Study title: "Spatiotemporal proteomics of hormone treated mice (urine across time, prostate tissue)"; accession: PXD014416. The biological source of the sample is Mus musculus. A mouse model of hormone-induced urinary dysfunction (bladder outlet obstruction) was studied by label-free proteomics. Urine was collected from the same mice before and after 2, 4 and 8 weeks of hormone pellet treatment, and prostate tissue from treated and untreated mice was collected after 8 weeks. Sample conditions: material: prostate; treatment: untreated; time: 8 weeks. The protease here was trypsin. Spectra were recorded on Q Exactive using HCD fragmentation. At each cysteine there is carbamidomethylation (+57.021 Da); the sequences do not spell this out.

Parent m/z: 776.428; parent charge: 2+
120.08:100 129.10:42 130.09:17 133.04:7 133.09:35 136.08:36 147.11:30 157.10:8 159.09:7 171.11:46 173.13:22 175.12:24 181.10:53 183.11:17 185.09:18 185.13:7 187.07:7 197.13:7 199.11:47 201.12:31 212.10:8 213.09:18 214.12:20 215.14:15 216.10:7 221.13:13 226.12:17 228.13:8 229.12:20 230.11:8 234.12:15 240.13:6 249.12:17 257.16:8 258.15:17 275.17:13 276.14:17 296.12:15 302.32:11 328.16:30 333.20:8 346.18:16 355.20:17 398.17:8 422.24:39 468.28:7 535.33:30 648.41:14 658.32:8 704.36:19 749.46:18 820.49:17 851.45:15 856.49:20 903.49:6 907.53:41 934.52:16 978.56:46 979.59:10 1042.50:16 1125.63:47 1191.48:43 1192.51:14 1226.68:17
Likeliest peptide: LDPTFASATLLFQK
How sure: 90%
Chemical formula: C73H114N16O21; Monoisotopic mass: 1550.8344 Da; Source protein: Xanthine dehydrogenase/oxidase (Xdh, Q00519); Residues: 541-554; Protein's organism: Mus musculus; Measured neutral mass: 1550.841 Da; Order not fixed by the main ion series: L1-D2
Peaks accounted for:
120.08 100 imm(F)
129.10 42 y1-H2O
130.09 17 y1-NH3
133.04 7 ?
133.09 35 ?
136.08 36 ?
147.11 30 y1
157.10 8 ?
159.09 7 ?
171.11 46 ?
173.13 22 ?
175.12 24 ?
181.10 53 ?
183.11 17 ?
185.09 18 ?
185.13 7 ?
187.07 7 ?
197.13 7 ?
199.11 47 ?
201.12 31 a2
212.10 8 int(ASA-H2O)
213.09 18 ?
214.12 20 ?
215.14 15 ?
216.10 7 ?
221.13 13 ?
226.12 17 ?
228.13 8 ?
229.12 20 b2
230.11 8 int(ASA)
234.12 15 ?
240.13 6 ?
249.12 17 ?
257.16 8 y2-H2O
258.15 17 y2-NH3
275.17 13 y2
276.14 17 ?
296.12 15 ?
302.32 11 ?
328.16 30 int(PTF-H2O)
333.20 8 ?
346.18 16 int(PTF)
355.20 17 ?
398.17 8 ?
422.24 39 y3
468.28 7 ?
535.33 30 y4
648.41 14 y5
658.32 8 ?
704.36 19 ?
749.46 18 y6
820.49 17 y7
851.45 15 ?
856.49 20 ?
903.49 6 ?
907.53 41 y8
934.52 16 ?
978.56 46 y9
979.59 10 ?
1042.50 16 ?
1125.63 47 y10
1191.48 43 ?
1192.51 14 ?
1226.68 17 y11